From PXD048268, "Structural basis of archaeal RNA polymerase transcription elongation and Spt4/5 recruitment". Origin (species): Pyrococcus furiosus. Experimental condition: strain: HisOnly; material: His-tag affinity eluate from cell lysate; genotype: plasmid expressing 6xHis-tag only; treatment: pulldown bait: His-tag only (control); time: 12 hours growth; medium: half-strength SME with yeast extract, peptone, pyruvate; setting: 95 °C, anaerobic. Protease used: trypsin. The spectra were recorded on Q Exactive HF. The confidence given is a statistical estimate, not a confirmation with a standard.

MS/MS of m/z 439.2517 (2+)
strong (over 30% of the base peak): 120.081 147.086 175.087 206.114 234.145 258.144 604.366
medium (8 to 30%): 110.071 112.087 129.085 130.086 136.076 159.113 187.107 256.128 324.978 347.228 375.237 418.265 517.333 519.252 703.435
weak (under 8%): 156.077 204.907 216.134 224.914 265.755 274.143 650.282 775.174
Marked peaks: 234.145 -> y2, 347.228 -> y3, 418.265 -> y4, 517.333 -> y5, 604.366 -> y6, 703.435 -> y7, 274.143 -> b3, 130.086 -> y1-NH3, 216.134 -> y2-H2O, 256.128 -> b3-H2O, 258.144 -> SVA internal
Potential peptides:
- SSVSVALSK, 90%
Modified residues: none; Elemental formula: C37H68N10O14; Calculated monoisotopic mass: 876.4916 Da; Share of listed intensity explained: 33%; Cleavages seen: 6 of 8; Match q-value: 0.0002; Protein: HTH-type transcriptional regulator (PF0649, Q8U326); Organism: Pyrococcus furiosus; Order taken from the database: S8-K9